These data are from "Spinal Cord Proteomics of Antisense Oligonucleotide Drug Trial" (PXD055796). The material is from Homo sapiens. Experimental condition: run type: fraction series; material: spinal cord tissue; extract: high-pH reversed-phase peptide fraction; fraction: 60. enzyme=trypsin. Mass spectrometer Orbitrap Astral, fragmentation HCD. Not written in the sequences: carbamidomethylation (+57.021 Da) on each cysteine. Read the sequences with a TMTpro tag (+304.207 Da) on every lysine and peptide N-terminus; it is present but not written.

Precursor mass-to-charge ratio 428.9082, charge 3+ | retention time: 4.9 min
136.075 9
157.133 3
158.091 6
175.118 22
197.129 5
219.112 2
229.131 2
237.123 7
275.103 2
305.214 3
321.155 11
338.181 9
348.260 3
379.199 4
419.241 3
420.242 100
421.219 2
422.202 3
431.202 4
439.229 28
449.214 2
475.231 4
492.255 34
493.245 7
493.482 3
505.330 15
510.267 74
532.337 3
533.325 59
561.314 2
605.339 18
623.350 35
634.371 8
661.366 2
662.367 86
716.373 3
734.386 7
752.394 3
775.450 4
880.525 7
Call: DIEIATYR
Match confidence: 80%
Other candidates: DLEIATYR (15%)
Mass alone cannot separate the I and L versions.
What each peak is for the leading candidate:
136.075 9 imm(Y)
157.133 3 n/a
158.091 6 y1-NH3
175.118 22 y1
197.129 5 n/a
219.112 2 n/a
229.131 2 n/a
237.123 7 n/a
275.103 2 n/a
305.214 3 intact tag
321.155 11 y2-NH3
338.181 9 y2
348.260 3 n/a
379.199 4 n/a
419.241 3 n/a
420.242 100 b1
421.219 2 y3-H2O
422.202 3 y3-NH3
431.202 4 n/a
439.229 28 y3
449.214 2 n/a
475.231 4 n/a
492.255 34 y4-H2O
493.245 7 y4-NH3
493.482 3 n/a
505.330 15 a2
510.267 74 y4
532.337 3 n/a
533.325 59 b2
561.314 2 n/a
605.339 18 y5-H2O
623.350 35 y5
634.371 8 a3
661.366 2 n/a
662.367 86 b3
716.373 3 n/a
734.386 7 y6-H2O
752.394 3 y6
775.450 4 b4
880.525 7 n/a